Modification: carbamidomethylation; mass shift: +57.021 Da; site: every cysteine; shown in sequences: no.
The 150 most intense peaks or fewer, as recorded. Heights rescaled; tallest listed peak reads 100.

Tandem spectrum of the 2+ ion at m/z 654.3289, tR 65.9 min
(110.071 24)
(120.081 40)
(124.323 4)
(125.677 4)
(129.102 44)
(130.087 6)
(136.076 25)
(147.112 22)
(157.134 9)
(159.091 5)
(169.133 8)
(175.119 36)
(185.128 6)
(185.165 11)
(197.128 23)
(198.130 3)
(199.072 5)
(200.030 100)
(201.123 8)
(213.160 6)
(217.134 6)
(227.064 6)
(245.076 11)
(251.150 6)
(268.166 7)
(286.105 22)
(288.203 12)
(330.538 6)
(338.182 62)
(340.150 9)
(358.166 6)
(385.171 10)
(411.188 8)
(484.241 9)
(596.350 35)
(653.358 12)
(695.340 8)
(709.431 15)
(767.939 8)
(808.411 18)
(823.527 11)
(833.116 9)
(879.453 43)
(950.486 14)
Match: EDLAALELDYR [99%]
Formula: C57H90N14O21
Monoisotopic mass: 1306.6405 Da
Error: +2.1 ppm
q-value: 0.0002
Protein match: Tubulin alpha chain (411519, A0A7M7GTA8)
Observed mass: 1306.643 Da
Order not shown by the fragments: E1-D2, E7-D9
Annotation:
imm(Y) 136.076
y(1) 175.119
b(2)-H2O 227.064
b(2) 245.076
y(2) 338.182
b(3)-H2O 340.150
b(3) 358.166
b(4)-H2O 411.188
y(5) 695.340
y(6) 808.411
y(7) 879.453
y(8) 950.486

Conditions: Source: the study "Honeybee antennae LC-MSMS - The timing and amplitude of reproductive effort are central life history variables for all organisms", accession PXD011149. Organism of origin: Apis mellifera. Nurse bee antennae homogenized in liquid nitrogen, urea/thiourea/CHAPS lysis, trypsin digestion, high pH reversed-phase fractionation into 7 fractions; nano-LC-MS/MS on Q Exactive HF with EASY-nLC 1200; label-free quantification in PEAKS. Proteolysis: trypsin.